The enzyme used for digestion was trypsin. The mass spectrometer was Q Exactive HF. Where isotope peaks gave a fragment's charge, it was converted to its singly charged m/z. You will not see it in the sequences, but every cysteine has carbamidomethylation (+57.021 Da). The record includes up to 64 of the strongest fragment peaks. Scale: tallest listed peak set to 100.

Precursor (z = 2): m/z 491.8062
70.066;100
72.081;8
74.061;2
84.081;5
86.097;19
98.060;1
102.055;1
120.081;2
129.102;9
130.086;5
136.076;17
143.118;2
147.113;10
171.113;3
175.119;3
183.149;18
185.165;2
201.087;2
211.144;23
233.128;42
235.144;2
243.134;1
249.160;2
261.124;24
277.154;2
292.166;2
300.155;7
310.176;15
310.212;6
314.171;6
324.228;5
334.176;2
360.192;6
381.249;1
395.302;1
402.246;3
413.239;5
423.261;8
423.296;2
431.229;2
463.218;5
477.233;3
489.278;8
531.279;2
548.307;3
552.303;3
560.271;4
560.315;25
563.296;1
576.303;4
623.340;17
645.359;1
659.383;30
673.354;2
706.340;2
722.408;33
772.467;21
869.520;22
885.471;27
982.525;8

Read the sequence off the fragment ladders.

Neutral precursor mass: 981.598 Da, from m/z 491.8062 at charge 2+.

The y-ion series, read from the C-terminus, with a start of 19.018 (water plus a proton):
y1 175.119: +156.101 = R
y? 402.246: +227.127 = a gap that could be A + R, or L/I + N, or Q + V
y? 489.278: +87.032 = S
y? 560.315: +71.037 = A
y? 659.383: +99.068 = V
y? 772.467: +113.084 = L/I
y? 869.520: +97.053 = P
The gap from the last y ion to the whole peptide (MH+) is 113.09, which corresponds to L/I

b ladder from the N-terminus, baseline proton = 1.007:
b2 211.144: +210.137 = a gap that could be L/I + P
b3 324.228: +113.084 = L/I
b4 423.296: +99.068 = V

These singly charged ions give only part of the sequence: LPLVAS[227.127 Da]R. Mass does not tell L from I, so L stands for either.

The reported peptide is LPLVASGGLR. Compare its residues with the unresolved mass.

Gap 227.127 -> GGL (227.127)
The whole peptide comes to 981.597 Da, against 981.598 measured.

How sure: 99%
Marked peaks: imm. P 70.066; y(7) 659.383; y(6) 560.315; b(2) 211.144; y(9) 869.520; y(8) 772.467; imm. L/I 86.097; a(2) 183.149; y(5) 489.278; imm. V 72.081; internal PLV 310.212; b(3) 324.228; y(1) 175.119; y(4) 402.246; internal VA 171.113; b(4) 423.296; internal VA-CO 143.118; internal PLVA 381.249; a(4) 395.302